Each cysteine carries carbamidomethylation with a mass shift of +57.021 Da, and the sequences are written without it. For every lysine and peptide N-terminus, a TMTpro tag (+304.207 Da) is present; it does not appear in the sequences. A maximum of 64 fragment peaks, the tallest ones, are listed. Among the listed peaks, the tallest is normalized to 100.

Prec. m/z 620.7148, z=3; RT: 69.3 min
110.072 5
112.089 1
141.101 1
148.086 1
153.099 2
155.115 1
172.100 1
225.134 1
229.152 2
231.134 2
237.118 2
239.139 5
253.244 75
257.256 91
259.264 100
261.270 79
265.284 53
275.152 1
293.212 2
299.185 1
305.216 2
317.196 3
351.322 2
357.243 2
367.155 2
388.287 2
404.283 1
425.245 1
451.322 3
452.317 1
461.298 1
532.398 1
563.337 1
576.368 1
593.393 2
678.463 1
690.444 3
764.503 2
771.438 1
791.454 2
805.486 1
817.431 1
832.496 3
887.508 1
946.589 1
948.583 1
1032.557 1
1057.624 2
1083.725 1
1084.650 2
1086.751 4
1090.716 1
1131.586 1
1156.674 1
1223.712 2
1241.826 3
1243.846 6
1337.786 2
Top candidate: RVTGNPQLPAAK (confidence 90%)
Modifications: only the fixed ones
Formula: C70[13C]14H144N20[15N]4O22
Precursor error: -0.7 ppm
Intensity explained: 4%
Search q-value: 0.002
Observed mass: 1859.123 Da
Stretches of unproven order: R1-N5, P6-Q7
What each peak is:
m/z 451.322: y1 +K
m/z 593.393: y3 +AA
m/z 690.444: y4 +P
m/z 832.496: b5
m/z 1057.624: b7 +PQ
m/z 576.368: y3-NH3
m/z 563.337: y8-NH3++
m/z 532.398: a2
m/z 305.216: tag ion

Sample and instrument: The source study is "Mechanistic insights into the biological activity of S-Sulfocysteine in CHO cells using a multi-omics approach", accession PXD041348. The material is from Cricetulus griseus. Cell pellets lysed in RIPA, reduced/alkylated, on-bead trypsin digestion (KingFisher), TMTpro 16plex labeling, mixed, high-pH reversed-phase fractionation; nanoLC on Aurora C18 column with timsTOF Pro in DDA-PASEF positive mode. Conditions of this sample: run type: fraction series; strain: CHO-K1 GS; material: cells; extract: tryptic peptides, high pH reversed-phase fraction; fraction: fraction 4. Cleavage enzyme: trypsin. Spectra from timsTOF Pro.